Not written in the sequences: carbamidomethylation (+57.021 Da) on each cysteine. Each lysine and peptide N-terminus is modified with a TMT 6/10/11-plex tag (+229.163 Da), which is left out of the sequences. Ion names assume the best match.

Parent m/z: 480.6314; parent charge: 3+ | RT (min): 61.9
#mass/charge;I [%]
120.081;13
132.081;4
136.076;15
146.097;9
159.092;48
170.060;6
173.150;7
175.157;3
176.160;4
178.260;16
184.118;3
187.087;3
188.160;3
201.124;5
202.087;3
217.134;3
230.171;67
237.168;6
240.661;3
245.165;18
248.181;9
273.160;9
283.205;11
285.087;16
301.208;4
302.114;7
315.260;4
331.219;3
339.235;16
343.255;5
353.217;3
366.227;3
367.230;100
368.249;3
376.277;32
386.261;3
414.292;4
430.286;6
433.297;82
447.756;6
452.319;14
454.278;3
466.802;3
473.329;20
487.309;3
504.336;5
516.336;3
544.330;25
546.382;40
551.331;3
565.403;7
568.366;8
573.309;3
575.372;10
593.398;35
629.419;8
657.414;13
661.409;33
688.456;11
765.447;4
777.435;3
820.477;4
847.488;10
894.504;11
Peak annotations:
159.092 W immonium
184.118 b1++
230.171 intact tag
240.661 b2++
302.114 WD internal
339.235 a1+
367.230 b1+
376.277 y1+
433.297 y2+
447.756 b5++
452.319 a2+
546.382 y3+
565.403 a3+
593.398 b3+
661.409 y4+
847.488 y5+
894.504 b5+
ID: HLIWDLGK
Posterior probability: 99%
Lower-ranked matches: none found
Modified residues: only the fixed ones; Chemical formula: C63[13C]8H112N14[15N]2O15; Theoretical neutral mass: 1438.8702 Da; Intensity explained: 61%; Bond coverage: 7 of 7; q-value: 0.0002; Observed mass: 1438.872 Da; Residues the ladder does not order: none

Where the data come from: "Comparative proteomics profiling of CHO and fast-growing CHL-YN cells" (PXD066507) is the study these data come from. Source organism: Cricetulus griseus. Recorded for this sample: tmt channels: CHO-K1-IgG cells, CHL-YN-IgG cells, lung tissue (triplicates); fraction: 24. The protein sample was treated with trypsin for digestion. Instrument used: Orbitrap Fusion Lumos. Fragmentation used: HCD.